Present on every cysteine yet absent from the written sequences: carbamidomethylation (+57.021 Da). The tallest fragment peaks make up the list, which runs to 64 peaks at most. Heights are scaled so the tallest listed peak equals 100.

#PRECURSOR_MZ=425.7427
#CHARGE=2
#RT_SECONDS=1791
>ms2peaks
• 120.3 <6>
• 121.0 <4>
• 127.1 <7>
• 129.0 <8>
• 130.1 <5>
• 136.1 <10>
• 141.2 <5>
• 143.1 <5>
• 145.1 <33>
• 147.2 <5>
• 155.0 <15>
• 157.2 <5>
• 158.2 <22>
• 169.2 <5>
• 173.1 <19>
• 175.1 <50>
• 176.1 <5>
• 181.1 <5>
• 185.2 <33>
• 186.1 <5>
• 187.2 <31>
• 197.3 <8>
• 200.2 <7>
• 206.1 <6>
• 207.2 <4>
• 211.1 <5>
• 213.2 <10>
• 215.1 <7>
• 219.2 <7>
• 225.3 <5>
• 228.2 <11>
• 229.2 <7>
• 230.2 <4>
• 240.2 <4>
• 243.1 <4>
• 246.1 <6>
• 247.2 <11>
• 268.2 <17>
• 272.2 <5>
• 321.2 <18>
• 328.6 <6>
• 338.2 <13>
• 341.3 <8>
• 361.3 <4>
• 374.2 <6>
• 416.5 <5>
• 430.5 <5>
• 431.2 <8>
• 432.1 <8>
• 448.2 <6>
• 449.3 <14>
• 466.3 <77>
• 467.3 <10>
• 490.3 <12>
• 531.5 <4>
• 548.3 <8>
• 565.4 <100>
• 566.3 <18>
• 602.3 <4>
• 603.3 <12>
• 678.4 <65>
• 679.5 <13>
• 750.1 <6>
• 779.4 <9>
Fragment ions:
y1 +R 175.1
y2 +Y 338.2
y3 +Q 466.3
y4 +V 565.4
y5 +L 678.4
y6 +T 779.4
b2 +AT 173.1
y1-H2O 157.2
y1-NH3 158.2
y2-NH3 321.2
y3-NH3 449.3
y4-NH3 548.3
b2-H2O 155.0
b3-H2O 268.2
a2 145.1
imm. Y 136.1
y3 13C 467.3
y4 13C 566.3
y5 13C 679.5
Best candidate: ATLVQYR [0.99]
Mods: none
Formula: C38H63N11O11
Theoretical neutral mass: 849.4709 Da
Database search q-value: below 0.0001
Observed mass: 849.471 Da

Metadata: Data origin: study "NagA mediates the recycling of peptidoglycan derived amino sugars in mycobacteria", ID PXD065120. organism=Mycolicibacterium smegmatis. Conditions of this sample: material: whole cells; medium: Middlebrook 7H9; time: mid-exponential phase (OD600 0.8); genotype: wild type. Enzyme used for proteolysis: trypsin. Which instrument? Orbitrap Fusion. Expect fragment mass errors of up to 0.5 m/z.